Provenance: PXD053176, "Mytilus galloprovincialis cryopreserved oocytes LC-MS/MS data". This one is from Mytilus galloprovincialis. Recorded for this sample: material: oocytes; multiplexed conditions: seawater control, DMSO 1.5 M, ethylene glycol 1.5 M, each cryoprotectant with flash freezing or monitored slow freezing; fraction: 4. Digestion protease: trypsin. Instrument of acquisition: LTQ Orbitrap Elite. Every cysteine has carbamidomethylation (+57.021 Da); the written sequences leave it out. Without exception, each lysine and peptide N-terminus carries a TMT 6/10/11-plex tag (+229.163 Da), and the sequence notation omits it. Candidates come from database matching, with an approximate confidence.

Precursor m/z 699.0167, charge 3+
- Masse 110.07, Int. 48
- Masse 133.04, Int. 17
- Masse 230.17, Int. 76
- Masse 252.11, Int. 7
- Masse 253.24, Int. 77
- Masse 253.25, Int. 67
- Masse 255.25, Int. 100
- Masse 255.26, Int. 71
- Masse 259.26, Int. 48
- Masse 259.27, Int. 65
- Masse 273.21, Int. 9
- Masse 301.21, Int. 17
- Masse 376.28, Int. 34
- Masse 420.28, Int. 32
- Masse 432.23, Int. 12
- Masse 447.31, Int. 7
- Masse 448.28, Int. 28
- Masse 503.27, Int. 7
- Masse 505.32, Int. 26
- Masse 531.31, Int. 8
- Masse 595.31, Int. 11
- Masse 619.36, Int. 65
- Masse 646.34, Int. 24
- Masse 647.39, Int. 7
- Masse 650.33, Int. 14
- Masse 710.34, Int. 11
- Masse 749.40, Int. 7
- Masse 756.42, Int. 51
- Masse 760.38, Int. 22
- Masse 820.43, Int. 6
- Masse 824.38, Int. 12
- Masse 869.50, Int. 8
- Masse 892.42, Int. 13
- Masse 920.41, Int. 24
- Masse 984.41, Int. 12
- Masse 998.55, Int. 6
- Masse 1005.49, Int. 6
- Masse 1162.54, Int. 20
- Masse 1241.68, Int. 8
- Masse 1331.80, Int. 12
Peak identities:
376.28	y1 +K
505.32	y2 +E
619.36	y3 +N
756.42	y4 +H
869.50	y5 +I
998.55	y6 +E
301.21	b1 +A
448.28	b2 +F
595.31	b3 +M(ox)
710.34	b4 +D
824.38	b5 +N
984.41	b6 +C
531.31	b3-CH4SO
646.34	b4-CH4SO
760.38	b5-CH4SO
920.41	b6-CH4SO
1162.54	b8-CH4SO
273.21	a1
420.28	a2
110.07	imm. H
133.04	imm. C(cam)
230.17	whole tag
Best hit: AFM(ox)DNCLEIHNEK
Confidence: secure
Mods: oxidation on M3
Calculated mass: 2094.0280 Da
Mass error: +0.1 ppm
Explained intensity: 51%
Cleavages seen: 12 of 12
Protein: Long-chain-acyl-CoA dehydrogenase (MGAL_10B011038, A0A8B6FHR5)
Observed mass: 2094.028 Da
Order taken from the database: none